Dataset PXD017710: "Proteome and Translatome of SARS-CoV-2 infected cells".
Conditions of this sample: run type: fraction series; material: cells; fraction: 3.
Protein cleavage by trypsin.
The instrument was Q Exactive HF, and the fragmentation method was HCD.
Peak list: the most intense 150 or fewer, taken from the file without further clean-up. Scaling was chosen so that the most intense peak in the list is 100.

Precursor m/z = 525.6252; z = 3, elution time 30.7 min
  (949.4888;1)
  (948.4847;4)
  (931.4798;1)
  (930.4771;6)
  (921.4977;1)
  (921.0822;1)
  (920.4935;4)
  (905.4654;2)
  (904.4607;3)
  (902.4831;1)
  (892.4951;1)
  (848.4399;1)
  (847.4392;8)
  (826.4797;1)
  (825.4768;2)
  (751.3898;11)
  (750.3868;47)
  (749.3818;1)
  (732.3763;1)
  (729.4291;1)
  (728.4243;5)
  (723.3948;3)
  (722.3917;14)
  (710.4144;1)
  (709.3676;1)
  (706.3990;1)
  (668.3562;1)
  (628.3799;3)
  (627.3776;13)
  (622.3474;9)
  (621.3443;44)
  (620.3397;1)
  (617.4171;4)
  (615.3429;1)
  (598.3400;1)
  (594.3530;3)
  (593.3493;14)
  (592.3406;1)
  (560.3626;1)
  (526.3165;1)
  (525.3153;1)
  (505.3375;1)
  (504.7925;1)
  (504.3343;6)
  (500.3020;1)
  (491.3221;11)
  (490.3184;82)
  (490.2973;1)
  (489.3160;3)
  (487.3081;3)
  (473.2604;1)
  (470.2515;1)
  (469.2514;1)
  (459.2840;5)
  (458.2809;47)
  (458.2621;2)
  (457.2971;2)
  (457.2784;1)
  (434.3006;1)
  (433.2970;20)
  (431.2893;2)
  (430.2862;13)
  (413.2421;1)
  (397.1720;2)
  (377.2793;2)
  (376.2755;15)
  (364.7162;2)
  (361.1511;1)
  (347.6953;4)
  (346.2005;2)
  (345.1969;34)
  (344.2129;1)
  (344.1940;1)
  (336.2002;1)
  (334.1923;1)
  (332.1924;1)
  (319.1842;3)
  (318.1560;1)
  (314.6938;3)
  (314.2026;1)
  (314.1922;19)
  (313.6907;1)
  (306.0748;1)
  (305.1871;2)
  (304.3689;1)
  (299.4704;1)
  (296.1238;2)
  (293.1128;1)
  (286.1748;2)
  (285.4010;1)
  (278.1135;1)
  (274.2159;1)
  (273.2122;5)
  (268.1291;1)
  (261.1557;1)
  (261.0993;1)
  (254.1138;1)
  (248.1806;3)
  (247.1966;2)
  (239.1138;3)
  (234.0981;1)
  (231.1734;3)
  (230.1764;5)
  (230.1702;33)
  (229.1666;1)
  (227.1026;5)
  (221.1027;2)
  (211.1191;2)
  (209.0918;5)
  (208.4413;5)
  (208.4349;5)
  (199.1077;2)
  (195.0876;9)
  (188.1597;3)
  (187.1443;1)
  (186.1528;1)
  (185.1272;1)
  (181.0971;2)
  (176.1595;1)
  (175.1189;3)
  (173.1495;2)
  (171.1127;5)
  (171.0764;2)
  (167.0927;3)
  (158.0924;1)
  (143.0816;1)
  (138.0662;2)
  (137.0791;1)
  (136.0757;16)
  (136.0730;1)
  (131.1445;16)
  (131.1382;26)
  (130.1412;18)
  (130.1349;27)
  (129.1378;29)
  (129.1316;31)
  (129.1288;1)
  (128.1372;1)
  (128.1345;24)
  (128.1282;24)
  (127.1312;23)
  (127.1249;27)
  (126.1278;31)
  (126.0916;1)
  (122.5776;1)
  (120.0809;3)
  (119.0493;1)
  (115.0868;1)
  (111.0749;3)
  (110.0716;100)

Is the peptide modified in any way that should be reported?
Yes, it bears a TMT 6/10/11-plex tag on the N-terminus and a TMT 6/10/11-plex tag on K10.

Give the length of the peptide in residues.
Residues: 10.

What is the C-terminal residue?
Residue: lysine (K).

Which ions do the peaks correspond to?
376.2755 y1
433.2970 y2
490.3184 y3
627.3776 y4
314.1922 y4 2+
728.4243 y5
364.7162 y5 2+
825.4768 y6
413.2421 y6 2+
345.1969 b1
458.2809 b2
621.3443 b3
750.3868 b4
847.4392 b5
948.4847 b6
710.4144 y5-H2O
469.2514 y7-NH3 2+
732.3763 b4-H2O
930.4771 b6-H2O
430.2862 a2
593.3493 a3
722.3917 a4
920.4935 a6
167.0927 internal-HG-CO
171.1127 internal-PT-CO
181.0971 internal-PT-H2O
195.0876 internal-HG
199.1077 internal-PT
209.0918 internal-EP-H2O
211.1191 internal-TH-CO
221.1027 internal-TH-H2O
227.1026 internal-EP
239.1138 internal-TH
293.1128 internal-YE
110.0716 immonium H
136.0757 immonium Y
230.1702 cleaved tag
126.1278 reporter ion
127.1249 reporter ion
127.1312 reporter ion
128.1282 reporter ion
128.1345 reporter ion
128.1372 reporter ion
129.1288 reporter ion
129.1316 reporter ion
129.1378 reporter ion
130.1349 reporter ion
130.1412 reporter ion
131.1382 reporter ion
131.1445 reporter ion
111.0749 immonium H iso1
137.0791 immonium Y iso1
231.1734 cleaved tag iso1
314.6938 y4 2+ iso1
346.2005 b1 iso1
377.2793 y1 iso1
431.2893 a2 iso1
434.3006 y2 iso1
459.2840 b2 iso1
491.3221 y3 iso1
594.3530 a3 iso1
622.3474 b3 iso1
628.3799 y4 iso1
723.3948 a4 iso1
729.4291 y5 iso1
751.3898 b4 iso1
826.4797 y6 iso1
848.4399 b5 iso1
921.4977 a6 iso1
931.4798 b6-H2O iso1
949.4888 b6 iso1

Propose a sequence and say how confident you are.
[+229.1629]-DLYEPTHGGK[+229.1629]
Match confidence: 99%

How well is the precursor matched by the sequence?
Error in ppm: +2.0 (calculated m/z 525.6241).

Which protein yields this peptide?
Bifunctional 3'-phosphoadenosine 5'-phosphosulfate synthase 2 (PAPSS2, O95340), residues 525 to 534.

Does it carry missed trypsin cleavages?
Zero missed sites.